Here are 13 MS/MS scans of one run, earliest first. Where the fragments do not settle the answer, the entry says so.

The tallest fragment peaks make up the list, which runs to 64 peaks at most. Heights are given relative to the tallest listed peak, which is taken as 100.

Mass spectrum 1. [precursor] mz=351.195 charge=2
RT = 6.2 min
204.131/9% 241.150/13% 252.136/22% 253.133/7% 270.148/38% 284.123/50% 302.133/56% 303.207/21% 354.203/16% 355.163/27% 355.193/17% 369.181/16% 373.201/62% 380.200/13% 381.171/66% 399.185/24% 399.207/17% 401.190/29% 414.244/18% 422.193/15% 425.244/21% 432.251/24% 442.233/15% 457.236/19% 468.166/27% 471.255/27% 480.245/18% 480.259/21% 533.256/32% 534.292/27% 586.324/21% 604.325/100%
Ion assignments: -
Likeliest peptide: no reliable match

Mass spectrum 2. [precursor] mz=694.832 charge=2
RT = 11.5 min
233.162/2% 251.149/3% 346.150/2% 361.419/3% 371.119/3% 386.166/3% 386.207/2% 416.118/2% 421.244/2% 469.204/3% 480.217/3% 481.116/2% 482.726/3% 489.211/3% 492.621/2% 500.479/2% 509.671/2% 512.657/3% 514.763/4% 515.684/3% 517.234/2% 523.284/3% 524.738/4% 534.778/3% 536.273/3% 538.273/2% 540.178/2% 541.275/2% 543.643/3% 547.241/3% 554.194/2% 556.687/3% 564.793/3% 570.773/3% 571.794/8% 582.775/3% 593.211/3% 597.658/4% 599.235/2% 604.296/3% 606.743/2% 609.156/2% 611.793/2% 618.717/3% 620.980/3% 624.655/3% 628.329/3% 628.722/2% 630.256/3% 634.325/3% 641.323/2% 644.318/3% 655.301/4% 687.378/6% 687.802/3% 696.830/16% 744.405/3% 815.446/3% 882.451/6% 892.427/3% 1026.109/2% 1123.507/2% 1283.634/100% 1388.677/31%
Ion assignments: -
Likeliest peptide: unknown

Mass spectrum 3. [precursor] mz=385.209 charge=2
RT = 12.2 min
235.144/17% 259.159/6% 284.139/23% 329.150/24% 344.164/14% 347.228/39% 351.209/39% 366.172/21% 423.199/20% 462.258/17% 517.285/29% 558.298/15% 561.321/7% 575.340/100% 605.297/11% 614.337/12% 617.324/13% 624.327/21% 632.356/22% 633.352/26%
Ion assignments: 347.23 y3, 462.26 y4, 575.34 y5, 423.20 b4, 605.30 b6-H2O
Likeliest peptide: GHLDLSK (long shot)

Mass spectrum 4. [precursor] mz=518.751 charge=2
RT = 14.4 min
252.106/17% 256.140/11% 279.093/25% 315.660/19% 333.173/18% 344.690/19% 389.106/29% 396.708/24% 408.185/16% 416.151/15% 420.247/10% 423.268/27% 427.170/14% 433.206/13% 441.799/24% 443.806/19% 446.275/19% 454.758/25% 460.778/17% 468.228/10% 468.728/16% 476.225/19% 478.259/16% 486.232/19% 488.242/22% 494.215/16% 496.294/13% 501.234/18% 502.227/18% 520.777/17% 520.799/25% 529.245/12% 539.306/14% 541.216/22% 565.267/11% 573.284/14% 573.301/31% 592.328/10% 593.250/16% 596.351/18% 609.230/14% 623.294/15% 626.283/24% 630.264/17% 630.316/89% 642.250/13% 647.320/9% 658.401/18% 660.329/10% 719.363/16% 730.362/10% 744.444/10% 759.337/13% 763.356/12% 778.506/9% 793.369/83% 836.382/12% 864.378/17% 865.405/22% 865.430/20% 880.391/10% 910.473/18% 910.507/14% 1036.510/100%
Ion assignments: -
Likeliest peptide: no peptide assigned

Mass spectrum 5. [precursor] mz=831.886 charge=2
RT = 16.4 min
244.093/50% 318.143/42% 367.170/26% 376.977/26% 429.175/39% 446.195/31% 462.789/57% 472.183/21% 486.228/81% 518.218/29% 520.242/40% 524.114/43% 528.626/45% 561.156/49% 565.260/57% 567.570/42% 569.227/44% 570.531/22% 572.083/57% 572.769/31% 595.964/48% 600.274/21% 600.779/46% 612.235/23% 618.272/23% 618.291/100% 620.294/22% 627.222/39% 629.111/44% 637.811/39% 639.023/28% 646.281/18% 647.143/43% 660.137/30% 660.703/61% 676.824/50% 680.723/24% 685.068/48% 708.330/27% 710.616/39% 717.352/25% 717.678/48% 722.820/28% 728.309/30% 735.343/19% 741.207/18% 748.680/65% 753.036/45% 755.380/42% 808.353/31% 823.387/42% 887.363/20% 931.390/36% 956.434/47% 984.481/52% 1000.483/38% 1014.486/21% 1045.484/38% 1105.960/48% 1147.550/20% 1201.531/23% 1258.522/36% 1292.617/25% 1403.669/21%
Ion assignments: -
Likeliest peptide: no peptide assigned

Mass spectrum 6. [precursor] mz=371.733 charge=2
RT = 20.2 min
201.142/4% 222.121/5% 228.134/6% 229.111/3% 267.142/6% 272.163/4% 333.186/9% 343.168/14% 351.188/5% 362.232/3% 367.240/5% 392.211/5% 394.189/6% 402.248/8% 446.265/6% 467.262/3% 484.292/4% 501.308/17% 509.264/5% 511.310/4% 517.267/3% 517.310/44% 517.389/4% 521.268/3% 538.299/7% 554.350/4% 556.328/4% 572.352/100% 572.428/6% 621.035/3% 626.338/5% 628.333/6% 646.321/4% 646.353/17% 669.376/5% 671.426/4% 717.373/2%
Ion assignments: 402.25 y3, 501.31 y4, 572.35 y5, 671.43 y6, 484.29 y4-NH3
Likeliest peptide: AVAVNIR (likely)

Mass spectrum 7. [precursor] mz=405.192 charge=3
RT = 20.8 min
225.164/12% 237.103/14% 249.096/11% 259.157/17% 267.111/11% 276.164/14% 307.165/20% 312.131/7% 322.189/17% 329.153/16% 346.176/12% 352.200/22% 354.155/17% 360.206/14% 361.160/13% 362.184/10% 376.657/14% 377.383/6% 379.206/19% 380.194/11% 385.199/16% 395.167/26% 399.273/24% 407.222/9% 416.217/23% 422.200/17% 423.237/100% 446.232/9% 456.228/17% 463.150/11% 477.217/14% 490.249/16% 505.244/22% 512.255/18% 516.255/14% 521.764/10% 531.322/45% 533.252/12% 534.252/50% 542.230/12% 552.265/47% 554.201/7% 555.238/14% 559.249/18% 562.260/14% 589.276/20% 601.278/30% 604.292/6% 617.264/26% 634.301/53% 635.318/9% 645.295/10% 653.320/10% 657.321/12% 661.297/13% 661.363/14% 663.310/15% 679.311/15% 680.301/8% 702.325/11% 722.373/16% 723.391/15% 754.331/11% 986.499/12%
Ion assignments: 322.19 y2, 423.24 y3, 329.15 b3, 533.25 b5, 663.31 y5-H2O, 361.16 y6-NH3^2, 512.26 y8-H2O^2, 312.13 b3-NH3
Likeliest peptide: GDRFGEETFR (toss-up)

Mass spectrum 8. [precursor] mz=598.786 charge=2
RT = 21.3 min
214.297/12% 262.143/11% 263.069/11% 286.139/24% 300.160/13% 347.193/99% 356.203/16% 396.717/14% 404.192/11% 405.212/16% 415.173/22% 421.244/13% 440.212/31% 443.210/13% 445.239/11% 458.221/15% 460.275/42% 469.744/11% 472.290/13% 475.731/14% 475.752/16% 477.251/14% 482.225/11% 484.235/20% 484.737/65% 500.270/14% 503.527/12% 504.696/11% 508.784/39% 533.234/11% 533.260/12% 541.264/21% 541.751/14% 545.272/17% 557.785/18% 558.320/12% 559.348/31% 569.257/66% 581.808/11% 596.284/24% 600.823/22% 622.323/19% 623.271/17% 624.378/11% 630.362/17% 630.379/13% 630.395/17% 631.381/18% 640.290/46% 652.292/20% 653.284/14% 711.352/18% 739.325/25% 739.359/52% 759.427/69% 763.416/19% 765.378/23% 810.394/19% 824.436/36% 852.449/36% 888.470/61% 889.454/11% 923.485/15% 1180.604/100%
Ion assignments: -
Likeliest peptide: unassigned

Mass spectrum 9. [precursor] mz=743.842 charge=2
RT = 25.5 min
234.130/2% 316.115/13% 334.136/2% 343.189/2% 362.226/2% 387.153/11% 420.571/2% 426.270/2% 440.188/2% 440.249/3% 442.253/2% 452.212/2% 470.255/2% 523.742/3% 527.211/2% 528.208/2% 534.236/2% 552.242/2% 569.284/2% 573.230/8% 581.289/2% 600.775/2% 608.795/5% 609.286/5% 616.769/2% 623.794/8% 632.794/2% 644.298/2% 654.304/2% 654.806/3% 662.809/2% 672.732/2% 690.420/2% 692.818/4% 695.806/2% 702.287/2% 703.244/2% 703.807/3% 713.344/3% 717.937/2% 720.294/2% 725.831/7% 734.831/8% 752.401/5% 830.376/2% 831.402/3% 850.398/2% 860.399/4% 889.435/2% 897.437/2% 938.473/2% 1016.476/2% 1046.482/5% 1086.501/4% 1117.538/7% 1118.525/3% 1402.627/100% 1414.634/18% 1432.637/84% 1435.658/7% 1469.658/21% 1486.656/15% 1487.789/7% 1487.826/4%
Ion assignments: -
Likeliest peptide: no reliable match

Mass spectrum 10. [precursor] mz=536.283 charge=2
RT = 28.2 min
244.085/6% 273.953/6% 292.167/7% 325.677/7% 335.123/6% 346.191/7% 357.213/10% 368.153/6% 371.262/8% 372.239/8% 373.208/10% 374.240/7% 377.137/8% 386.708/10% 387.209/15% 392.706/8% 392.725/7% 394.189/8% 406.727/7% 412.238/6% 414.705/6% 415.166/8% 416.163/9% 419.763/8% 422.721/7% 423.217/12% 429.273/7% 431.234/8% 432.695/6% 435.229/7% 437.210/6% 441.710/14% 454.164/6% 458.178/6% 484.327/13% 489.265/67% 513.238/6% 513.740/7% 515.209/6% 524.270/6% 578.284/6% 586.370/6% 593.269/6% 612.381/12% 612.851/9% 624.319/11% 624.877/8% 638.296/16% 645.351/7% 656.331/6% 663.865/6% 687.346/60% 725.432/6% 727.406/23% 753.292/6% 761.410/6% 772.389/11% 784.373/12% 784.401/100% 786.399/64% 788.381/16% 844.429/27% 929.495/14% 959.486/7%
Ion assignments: 484.33 y4, 612.38 y5, 727.41 y6, 929.50 y8
Likeliest peptide: AAMADQLVPR (likely)

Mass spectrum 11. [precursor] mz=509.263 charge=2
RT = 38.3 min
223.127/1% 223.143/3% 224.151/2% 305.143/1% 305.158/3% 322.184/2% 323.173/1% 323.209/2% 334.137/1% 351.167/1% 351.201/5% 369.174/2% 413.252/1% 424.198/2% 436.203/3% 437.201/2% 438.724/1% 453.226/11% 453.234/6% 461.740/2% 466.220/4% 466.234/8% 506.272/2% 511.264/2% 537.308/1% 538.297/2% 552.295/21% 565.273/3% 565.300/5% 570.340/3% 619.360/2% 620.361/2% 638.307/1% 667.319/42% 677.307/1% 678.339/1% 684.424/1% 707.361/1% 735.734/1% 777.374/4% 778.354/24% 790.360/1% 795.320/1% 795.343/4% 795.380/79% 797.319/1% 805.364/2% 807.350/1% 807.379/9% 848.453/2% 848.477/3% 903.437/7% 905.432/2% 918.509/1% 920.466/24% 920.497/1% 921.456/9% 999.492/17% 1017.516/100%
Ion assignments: -
Likeliest peptide: unidentified

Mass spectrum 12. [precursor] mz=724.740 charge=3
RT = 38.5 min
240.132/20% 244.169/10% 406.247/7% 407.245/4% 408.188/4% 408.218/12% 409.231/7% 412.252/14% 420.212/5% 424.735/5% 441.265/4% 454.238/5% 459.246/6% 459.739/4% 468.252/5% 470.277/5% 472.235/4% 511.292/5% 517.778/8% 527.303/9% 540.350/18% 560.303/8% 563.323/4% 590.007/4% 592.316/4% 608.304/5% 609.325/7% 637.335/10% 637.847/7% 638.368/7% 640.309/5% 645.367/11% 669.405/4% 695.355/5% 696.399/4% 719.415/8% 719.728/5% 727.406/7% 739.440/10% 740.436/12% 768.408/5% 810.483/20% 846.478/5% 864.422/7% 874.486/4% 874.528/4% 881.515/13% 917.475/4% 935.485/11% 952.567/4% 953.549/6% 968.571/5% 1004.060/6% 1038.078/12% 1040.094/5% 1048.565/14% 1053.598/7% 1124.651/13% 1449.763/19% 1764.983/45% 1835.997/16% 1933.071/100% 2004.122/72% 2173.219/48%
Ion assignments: -
Likeliest peptide: no reliable match

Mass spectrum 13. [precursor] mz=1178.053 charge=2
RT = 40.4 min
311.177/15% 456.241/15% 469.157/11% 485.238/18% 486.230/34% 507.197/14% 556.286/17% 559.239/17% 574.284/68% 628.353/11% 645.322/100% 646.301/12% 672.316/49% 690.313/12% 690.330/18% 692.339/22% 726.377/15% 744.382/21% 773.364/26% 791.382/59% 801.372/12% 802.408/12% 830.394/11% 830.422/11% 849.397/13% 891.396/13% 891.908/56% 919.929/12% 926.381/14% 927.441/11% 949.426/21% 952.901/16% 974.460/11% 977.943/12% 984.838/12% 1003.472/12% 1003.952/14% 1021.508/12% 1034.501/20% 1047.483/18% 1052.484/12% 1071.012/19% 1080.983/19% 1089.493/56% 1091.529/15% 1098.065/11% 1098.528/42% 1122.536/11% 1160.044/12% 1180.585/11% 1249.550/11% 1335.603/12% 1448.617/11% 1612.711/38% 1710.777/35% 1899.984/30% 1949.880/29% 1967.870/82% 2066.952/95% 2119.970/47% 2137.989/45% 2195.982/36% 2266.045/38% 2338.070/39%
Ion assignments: -
Likeliest peptide: no peptide assigned

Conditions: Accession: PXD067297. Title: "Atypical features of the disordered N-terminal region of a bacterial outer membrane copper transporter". Species: Caulobacter vibrioides NA1000. Conditions of this sample: strain: NA1000; medium: PYE. Cleaved with trypsin. Instrument for these spectra: timsTOF Pro.